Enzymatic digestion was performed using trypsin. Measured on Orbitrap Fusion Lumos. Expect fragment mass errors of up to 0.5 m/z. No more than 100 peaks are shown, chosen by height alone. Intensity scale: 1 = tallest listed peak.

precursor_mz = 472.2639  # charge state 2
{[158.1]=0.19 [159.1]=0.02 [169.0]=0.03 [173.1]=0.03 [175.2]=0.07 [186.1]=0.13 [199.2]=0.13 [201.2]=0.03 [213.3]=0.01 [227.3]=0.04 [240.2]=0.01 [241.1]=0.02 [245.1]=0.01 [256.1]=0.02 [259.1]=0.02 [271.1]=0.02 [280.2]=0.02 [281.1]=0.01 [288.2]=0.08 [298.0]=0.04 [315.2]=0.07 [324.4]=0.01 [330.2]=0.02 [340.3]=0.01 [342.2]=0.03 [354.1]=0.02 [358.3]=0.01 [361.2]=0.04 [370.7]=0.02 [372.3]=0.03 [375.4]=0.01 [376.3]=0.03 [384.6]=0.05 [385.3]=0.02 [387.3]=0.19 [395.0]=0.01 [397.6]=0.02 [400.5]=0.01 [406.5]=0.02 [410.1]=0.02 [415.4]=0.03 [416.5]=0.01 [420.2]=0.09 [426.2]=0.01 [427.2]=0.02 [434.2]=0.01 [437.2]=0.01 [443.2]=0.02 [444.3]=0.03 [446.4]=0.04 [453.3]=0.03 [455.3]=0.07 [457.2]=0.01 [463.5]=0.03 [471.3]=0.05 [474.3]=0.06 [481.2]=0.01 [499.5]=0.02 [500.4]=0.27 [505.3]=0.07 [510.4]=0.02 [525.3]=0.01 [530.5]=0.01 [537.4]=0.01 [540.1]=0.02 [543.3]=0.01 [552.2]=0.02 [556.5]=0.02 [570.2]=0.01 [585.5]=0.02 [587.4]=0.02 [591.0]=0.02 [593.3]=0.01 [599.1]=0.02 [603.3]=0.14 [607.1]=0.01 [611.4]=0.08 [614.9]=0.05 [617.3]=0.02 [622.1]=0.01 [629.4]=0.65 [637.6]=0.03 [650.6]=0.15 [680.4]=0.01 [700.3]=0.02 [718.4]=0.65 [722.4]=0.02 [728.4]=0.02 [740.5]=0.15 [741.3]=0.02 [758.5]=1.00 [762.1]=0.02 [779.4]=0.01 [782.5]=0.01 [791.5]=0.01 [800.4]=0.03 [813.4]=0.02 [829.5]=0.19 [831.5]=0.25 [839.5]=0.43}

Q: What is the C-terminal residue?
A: It is arginine (R).

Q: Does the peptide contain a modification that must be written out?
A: No.

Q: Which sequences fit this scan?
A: NAEEIVLR - 0.99

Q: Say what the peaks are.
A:
y1	175.2
y2	288.2
y3	387.3
y4	500.4
y5	629.4
y6	758.5
y7	829.5
b2	186.1
b3	315.2
b4	444.3
y5-H2O	611.4
y6-H2O	740.5
b2-NH3	169.0
b3-NH3	298.0
b4-NH3	427.2
a2 or y1-NH3	158.1
y6-H2O isotope	741.3